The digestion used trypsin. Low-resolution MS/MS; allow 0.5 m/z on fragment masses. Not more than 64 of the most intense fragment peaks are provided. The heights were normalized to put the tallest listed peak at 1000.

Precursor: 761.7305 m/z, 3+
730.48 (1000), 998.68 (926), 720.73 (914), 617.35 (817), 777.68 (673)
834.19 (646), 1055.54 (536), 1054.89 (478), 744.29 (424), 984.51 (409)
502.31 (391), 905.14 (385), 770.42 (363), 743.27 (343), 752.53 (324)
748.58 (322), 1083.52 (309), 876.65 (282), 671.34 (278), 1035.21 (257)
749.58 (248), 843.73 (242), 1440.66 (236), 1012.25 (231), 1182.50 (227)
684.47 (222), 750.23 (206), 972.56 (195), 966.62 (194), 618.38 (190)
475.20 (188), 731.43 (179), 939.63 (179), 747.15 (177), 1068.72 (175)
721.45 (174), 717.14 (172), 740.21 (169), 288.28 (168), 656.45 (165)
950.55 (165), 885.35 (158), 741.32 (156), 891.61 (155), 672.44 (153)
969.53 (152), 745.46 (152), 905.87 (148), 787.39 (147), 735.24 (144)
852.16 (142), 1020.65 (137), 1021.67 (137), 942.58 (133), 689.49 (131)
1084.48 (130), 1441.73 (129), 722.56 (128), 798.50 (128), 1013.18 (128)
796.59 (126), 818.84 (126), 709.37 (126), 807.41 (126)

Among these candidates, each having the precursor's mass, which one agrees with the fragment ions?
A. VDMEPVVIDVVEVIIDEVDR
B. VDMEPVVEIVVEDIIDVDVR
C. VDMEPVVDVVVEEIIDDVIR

Best fit: C
Totals of matched b and y ions: 8 for A, 8 for B and 18 for C.

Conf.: 99%
Marked peaks: 288.28 (y2), 475.20 (b4), 502.31 (y4), 617.35 (y5), 618.38 (y5 13C), 656.45 (b12 2+), 671.34 (b6), 672.44 (b6 13C), 720.73 (b13 2+), 730.48 (y6), 731.43 (y6 13C), 748.58 (y13-H2O 2+), 770.42 (b7), 777.68 (b14 2+), 807.41 (y14 2+), 834.19 (b15 2+), 885.35 (b8), 891.61 (b16 2+), 905.14 (y16 2+), 969.53 (y17 2+), 972.56 (y8), 984.51 (b9), 998.68 (b18 2+), 1035.21 (y18 2+), 1054.89 (b19 2+), 1083.52 (b10), 1084.48 (b10 13C), 1182.50 (b11), 1440.66 (b13), 1441.73 (b13 13C)